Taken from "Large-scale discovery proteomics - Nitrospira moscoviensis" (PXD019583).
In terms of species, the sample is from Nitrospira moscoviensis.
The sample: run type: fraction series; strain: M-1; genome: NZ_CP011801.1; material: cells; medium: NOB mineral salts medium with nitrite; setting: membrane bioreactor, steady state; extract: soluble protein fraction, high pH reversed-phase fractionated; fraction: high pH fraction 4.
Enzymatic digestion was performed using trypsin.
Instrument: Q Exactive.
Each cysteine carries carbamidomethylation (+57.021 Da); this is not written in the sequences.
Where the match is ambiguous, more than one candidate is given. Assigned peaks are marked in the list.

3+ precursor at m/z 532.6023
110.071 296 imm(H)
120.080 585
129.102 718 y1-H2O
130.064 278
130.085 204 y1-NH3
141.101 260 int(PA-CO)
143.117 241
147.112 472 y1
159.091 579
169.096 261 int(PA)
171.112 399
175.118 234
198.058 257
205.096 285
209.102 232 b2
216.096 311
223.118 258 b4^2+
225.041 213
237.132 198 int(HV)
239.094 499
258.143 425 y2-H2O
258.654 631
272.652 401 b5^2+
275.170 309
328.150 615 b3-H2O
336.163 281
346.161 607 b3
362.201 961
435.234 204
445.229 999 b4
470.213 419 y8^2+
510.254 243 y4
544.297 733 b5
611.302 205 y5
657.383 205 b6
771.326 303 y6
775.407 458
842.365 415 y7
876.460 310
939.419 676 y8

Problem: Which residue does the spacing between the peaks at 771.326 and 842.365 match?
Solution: The peaks are 71.039 apart, matching alanine (A) with residue mass 71.037.

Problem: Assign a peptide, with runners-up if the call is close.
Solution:
- HAHVVLPACTYAEK (0.99)